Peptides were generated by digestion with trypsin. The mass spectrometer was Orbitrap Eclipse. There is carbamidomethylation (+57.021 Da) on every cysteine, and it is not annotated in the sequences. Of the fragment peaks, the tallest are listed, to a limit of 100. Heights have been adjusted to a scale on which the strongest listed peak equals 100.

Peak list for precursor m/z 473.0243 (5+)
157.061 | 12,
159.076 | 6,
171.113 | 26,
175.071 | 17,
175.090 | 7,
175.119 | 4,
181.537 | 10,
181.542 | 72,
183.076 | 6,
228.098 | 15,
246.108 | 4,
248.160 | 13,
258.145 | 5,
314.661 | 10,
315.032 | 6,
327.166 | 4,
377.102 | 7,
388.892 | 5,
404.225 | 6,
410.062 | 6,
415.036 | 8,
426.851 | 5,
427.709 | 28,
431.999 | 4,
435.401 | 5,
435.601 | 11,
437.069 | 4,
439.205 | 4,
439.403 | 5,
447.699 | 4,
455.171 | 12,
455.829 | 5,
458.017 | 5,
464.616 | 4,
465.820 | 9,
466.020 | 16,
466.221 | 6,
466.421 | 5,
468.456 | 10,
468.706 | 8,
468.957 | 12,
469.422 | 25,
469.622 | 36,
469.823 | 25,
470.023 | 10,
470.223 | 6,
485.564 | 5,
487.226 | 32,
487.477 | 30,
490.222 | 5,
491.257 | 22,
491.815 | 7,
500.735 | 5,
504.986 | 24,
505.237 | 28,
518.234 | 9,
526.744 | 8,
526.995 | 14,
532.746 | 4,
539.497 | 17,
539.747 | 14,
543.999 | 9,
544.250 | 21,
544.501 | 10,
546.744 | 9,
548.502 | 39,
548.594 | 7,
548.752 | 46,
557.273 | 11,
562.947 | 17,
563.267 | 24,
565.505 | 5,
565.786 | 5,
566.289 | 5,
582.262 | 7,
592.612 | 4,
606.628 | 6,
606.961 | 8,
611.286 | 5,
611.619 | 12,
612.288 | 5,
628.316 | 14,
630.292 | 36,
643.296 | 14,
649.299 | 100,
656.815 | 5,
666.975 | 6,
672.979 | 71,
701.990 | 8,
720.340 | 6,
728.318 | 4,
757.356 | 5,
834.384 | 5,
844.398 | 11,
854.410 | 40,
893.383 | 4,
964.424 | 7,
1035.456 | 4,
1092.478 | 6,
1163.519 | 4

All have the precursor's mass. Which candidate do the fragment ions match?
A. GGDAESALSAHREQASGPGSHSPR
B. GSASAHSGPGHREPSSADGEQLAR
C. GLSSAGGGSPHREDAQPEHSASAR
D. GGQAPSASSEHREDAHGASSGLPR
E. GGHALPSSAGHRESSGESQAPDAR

Result: C, GLSSAGGGSPHREDAQPEHSASAR. The number of matched b and y ions is 1 for A, 3 for B, 16 for C, 1 for D and 2 for E.

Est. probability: 99%
Peak labels: 672.98: y20+++, 854.41: y8+, 630.29: y18+++, 469.62: p-NH3^5, 427.71: y8++, 171.11: b2+, 469.42: p-H2O^5, 469.82: p-NH3^5 iso1, 563.27: y15+++, 491.26: y5+, 228.10: internal SSA-H2O, 628.32: y6+, 844.40: y15++, 314.66: y6++, 470.02: p-NH3^5 iso2, 701.99: y21+++, 470.22: p-NH3^5 iso3, 404.23: y4+, 258.15: b3+, 611.29: y17+++, 757.36: y7+, 175.12: y1+, 246.11: internal SSA, 327.17: b4-H2O+